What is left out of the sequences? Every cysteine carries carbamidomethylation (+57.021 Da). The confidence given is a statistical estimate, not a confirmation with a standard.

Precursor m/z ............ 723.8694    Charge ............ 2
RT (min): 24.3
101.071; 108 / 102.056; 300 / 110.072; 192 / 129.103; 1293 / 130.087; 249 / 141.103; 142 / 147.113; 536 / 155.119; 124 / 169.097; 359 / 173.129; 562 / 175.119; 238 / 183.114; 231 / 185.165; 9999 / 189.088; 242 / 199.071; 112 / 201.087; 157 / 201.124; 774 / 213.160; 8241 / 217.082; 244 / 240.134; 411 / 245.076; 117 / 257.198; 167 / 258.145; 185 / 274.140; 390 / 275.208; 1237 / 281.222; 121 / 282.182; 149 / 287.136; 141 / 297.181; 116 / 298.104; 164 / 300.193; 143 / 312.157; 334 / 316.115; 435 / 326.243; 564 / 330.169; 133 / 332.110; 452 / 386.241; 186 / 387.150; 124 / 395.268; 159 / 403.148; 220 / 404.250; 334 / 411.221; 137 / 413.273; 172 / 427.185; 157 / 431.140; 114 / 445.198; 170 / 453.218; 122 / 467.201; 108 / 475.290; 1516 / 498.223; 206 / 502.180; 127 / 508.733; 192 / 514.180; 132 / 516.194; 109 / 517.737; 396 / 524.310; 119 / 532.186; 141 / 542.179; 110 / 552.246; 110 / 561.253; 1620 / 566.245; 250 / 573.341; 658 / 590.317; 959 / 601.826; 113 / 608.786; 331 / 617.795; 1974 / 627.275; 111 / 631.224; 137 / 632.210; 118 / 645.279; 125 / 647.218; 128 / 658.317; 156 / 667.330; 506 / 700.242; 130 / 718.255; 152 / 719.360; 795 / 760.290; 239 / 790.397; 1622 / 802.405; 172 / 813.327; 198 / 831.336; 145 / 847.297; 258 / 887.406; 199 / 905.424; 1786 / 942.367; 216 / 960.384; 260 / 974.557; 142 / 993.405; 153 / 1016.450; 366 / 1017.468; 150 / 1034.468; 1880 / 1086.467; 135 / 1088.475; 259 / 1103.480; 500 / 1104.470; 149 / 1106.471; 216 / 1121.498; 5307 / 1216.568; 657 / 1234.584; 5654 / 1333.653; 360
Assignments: 147.113 y1 +K | 275.208 y2 +K | 404.250 y3 +E | 475.290 y4 +A | 590.317 y5 +D | 719.360 y6 +E | 790.397 y7 +A | 905.424 y8 +D | 453.218 y8^2 | 1034.468 y9 +E | 517.737 y9^2 | 1121.498 y10 +S | 561.253 y10^2 | 1234.584 y11 +L | 617.795 y11^2 | 1333.653 y12 +V | 667.330 y12^2 | 213.160 b2 +IV | 326.243 b3 +L | 413.273 b4 +S | 129.103 y1-H2O | 130.087 y1-NH3 | 257.198 y2-H2O | 386.241 y3-H2O | 887.406 y8-H2O | 1016.450 y9-H2O | 508.733 y9-H2O^2 | 1103.480 y10-H2O | 1104.470 y10-NH3 | 552.246 y10-H2O^2 | 1216.568 y11-H2O | 608.786 y11-H2O^2 | 395.268 b4-H2O | 524.310 b5-H2O | 185.165 a2 | 173.129 internal LS-CO | 183.114 internal LS-H2O | 189.088 internal SE-CO | 199.071 internal SE-H2O | 201.087 internal AE | 201.124 internal LS | 217.082 internal SE | 240.134 internal EK-H2O | 245.076 internal ED | 258.145 internal EK | 282.182 internal VLS-H2O | 298.104 internal EDA-H2O | 300.193 internal VLS | 312.157 internal LSE-H2O | 316.115 internal EDA | 330.169 internal LSE | 332.110 internal SED | 387.150 internal AEDA | 403.148 internal SEDA | 431.140 internal DAED | 445.198 internal LSED | 102.056 E immonium
Proposed sequence: IVLSEDAEDAEKK
Confidence: very strong, 99%
PTMs: none | Molecular formula: C61H103N15O25 | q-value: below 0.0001 | Measured neutral mass: 1445.724 Da | Order not fixed by the main ion series: none

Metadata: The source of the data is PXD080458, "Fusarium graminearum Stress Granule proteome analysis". The sample originates from Fusarium graminearum. Experimental condition: extract: stress granule-enriched fraction. Proteolysis was carried out with trypsin. The instrument in this experiment was Q Exactive.